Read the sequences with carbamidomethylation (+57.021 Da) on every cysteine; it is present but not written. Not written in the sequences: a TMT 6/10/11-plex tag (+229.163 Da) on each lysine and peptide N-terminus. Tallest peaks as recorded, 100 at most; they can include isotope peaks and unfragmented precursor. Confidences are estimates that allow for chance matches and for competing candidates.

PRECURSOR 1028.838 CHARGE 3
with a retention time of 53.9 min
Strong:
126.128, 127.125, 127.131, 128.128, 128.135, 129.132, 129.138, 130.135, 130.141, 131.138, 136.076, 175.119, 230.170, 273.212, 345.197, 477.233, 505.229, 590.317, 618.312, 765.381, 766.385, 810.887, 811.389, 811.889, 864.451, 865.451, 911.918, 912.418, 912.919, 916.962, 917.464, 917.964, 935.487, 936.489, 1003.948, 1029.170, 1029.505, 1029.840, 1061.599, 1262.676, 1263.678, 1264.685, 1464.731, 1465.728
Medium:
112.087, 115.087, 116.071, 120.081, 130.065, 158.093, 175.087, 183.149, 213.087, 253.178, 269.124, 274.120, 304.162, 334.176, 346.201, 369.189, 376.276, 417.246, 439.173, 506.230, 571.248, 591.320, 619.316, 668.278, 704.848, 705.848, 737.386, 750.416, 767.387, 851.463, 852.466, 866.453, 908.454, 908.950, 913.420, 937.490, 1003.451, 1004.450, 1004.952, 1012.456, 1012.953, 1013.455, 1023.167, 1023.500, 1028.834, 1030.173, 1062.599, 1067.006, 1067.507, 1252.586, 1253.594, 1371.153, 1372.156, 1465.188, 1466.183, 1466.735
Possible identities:
- DCIFVAW(+15.99)DRPDSDGGSPITGYLIER [75%]
- something unlisted [25%]
Neutral mass: 3083.492 Da
Peak assignments:
ion	m/z
immonium R-NH3	112.087
immonium F	120.081
reporter ion	126.128
reporter ion	127.125
reporter ion	127.131
reporter ion	128.128
reporter ion	128.135
reporter ion	129.132
reporter ion	129.138
reporter ion	130.135
reporter ion	130.141
reporter ion	131.138
immonium Y	136.076
y1-NH3	158.093
y1	175.119
int(PD)	213.087
whole tag	230.170
int(CI)	274.120
y2	304.162
int(GYL)	334.176
b1	345.197
b1 isotope	346.201
int(DRP)	369.189
y3	417.246
a2	477.233
b2	505.229
b2 isotope	506.230
a3	590.317
a3 isotope	591.320
b3	618.312
b3 isotope	619.316
b9 2+	704.848
a4	737.386
y6	750.416
b4	765.381
b4 isotope	766.385
b4 2nd isotope	767.387
b11 2+	810.887
b11 2+ isotope	811.389
b11 2+ 2nd isotope	811.889
y7	851.463
y7 isotope	852.466
b5	864.451
b5 isotope	865.451
b5 2nd isotope	866.453
y17-NH3 2+	908.454
y17-NH3 2+ isotope	908.950
b13 2+	911.918
b13 2+ isotope	912.418
b13 2+ 2nd isotope	912.919
b13 2+ 3rd isotope	913.420
y17 2+	916.962
y17 2+ isotope	917.464
y17 2+ 2nd isotope	917.964
b6	935.487
b6 isotope	936.489
b6 2nd isotope	937.490
b16-H2O 2+	1003.451
b16-NH3 2+	1003.948
b16-NH3 2+ isotope	1004.450
b16-NH3 2+ 2nd isotope	1004.952
b16 2+	1012.456
b16 2+ isotope	1012.953
b16 2+ 2nd isotope	1013.455
prec-NH3 3+	1023.167
prec-NH3 3+ isotope	1023.500
prec 3+	1028.834
y9	1061.599
y9 isotope	1062.599
b8	1252.586
b8 isotope	1253.594
y12	1262.676
y12 isotope	1263.678
y12 2nd isotope	1264.685
y14	1464.731
y14 isotope	1465.728
y14 2nd isotope	1466.735

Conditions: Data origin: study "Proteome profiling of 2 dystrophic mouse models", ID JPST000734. Organism: Mus musculus. Sample details: strain: C57BL/6 background; material: tibialis anterior muscle; health: mixed: healthy and Duchenne muscular dystrophy models; time: 80 weeks of age; multiplexed genotypes: wild type, mdx, mdx52 (3 mice each); fraction: IEF fraction 12. Proteolysis: trypsin. Measured on Q Exactive (HCD).